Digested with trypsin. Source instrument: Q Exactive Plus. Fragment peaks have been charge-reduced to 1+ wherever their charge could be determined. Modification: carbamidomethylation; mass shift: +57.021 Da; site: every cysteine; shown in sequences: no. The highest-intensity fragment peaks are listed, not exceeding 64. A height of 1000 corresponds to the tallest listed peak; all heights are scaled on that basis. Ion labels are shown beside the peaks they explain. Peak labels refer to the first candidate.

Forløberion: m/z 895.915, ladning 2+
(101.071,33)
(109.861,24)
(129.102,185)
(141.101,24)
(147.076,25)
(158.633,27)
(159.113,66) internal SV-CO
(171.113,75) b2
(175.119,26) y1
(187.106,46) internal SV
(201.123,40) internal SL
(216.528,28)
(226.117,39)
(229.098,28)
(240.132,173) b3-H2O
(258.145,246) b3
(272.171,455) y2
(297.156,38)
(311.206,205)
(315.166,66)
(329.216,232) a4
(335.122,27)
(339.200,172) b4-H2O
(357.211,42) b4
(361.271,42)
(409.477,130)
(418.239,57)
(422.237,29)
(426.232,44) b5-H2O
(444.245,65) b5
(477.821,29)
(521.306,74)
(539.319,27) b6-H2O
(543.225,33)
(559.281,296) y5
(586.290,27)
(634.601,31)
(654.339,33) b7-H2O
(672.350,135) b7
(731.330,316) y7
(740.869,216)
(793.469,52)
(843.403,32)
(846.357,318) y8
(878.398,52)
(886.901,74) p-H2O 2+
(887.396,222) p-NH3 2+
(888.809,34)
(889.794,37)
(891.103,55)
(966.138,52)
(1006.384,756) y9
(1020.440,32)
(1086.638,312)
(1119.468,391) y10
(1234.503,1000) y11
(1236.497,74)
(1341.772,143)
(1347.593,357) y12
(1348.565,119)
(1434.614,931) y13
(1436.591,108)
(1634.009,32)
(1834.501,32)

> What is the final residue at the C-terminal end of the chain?
R, that is, arginine.

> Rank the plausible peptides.
LGSVSLDLCDGDTGEPR [99%]

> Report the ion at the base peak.
Assignment for m/z 1234.503: y11, i.e. the last 11 residues (DLCDGDTGEPR), charge 1+.